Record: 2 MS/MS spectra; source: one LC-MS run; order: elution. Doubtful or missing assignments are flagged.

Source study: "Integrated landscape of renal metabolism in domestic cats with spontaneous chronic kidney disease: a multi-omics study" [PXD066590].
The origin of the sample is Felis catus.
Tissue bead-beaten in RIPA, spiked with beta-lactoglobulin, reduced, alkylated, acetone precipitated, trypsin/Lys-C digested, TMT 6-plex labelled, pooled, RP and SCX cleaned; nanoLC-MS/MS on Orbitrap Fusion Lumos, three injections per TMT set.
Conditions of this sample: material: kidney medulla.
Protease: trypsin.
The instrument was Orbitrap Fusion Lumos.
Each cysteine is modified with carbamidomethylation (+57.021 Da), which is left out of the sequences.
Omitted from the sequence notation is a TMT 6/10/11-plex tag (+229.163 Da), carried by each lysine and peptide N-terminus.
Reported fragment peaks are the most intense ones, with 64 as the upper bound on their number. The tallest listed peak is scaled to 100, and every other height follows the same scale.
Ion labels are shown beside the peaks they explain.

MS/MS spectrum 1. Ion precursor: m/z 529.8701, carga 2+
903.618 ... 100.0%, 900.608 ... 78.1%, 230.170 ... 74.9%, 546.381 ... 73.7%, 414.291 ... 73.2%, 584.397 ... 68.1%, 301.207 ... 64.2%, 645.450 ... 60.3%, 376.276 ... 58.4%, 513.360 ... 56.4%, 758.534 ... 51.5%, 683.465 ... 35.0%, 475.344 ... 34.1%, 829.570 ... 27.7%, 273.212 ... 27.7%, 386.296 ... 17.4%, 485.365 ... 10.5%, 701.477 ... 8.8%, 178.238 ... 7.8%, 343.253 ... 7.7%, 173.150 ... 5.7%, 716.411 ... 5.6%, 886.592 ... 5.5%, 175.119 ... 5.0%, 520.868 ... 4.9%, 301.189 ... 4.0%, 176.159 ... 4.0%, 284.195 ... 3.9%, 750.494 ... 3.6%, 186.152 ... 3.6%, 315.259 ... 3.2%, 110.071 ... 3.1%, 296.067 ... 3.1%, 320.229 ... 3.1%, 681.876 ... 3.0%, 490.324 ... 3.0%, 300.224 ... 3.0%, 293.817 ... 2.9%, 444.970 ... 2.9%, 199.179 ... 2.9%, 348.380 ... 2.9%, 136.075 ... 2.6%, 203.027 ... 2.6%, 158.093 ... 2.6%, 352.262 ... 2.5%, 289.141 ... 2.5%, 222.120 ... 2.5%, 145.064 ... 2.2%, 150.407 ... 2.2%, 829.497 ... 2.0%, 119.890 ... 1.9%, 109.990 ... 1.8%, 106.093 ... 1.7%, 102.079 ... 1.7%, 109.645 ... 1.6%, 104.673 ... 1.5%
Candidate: none found
Neutral mass: 1057.726 Da

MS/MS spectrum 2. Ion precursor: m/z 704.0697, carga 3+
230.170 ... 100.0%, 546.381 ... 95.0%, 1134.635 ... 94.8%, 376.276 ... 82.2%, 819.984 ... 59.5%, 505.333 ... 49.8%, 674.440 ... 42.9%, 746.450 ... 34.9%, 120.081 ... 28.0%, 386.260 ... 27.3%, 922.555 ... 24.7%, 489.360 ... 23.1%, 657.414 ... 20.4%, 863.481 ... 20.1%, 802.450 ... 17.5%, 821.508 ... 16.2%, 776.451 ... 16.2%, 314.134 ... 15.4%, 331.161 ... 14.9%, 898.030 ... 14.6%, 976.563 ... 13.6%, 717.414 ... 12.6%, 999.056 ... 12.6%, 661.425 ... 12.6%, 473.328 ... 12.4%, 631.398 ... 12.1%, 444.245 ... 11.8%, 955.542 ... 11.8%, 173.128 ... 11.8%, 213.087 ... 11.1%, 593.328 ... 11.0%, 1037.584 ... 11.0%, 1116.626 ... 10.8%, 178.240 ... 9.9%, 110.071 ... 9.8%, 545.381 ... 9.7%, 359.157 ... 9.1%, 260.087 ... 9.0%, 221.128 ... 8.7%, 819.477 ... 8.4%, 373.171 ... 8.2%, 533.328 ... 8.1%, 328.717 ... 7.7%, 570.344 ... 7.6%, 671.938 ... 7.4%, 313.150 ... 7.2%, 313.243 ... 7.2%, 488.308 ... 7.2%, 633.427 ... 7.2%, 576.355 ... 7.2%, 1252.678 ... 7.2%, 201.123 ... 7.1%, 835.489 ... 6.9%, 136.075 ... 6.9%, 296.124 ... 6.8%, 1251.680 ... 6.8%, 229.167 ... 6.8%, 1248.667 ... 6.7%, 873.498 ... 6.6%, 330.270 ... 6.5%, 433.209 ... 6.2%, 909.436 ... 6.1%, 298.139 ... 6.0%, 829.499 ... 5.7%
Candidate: unknown
Neutral mass: 2109.187 Da